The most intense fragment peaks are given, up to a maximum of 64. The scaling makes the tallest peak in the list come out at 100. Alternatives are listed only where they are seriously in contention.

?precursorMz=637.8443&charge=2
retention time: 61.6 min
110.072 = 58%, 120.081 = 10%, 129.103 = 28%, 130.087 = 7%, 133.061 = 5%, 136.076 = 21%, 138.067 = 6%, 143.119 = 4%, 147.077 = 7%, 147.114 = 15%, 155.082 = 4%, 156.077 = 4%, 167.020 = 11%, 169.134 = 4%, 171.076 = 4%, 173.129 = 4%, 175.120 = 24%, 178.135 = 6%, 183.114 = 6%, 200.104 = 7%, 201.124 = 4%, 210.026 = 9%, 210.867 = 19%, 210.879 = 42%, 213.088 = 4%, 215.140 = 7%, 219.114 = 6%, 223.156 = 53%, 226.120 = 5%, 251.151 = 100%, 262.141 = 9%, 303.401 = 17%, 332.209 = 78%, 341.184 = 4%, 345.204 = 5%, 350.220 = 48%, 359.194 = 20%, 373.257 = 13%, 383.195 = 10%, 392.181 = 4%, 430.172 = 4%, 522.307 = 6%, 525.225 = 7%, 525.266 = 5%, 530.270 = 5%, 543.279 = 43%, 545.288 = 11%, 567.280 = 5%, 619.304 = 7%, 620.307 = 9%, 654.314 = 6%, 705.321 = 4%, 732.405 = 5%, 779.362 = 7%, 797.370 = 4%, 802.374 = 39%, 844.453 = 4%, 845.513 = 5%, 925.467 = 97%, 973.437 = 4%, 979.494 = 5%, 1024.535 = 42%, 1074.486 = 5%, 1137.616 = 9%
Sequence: HLVPGVEPSPDK (99%)
Modified residues: none; Calculated mass: 1273.6667 Da; Mass error: +5.8 ppm; Matched intensity: 63%; Bonds covered: 7 of 11; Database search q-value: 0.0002; Protein: Catalase (Cat, P17336); Observed mass: 1273.674 Da; Specificity: one end was not made by the enzyme
What each peak is: {"110.072": "immonium H", "129.103": "y1-H2O", "130.087": "y1-NH3", "147.114": "y1", "155.082": "int. PG", "213.088": "int. PD", "223.156": "a2", "251.151": "b2", "262.141": "y2", "332.209": "b3-H2O", "341.184": "y3-H2O", "350.220": "b3", "359.194": "y3", "383.195": "int. PGVE", "525.266": "y5-H2O", "543.279": "y5", "567.280": "int. PGVEPS", "654.314": "y6-H2O", "732.405": "b7", "925.467": "y9", "1024.535": "y10", "1137.616": "y11"}

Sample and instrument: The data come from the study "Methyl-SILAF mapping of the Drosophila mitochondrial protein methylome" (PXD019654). The sample is from Drosophila melanogaster. Enzyme: trypsin. Ions fragmented via HCD.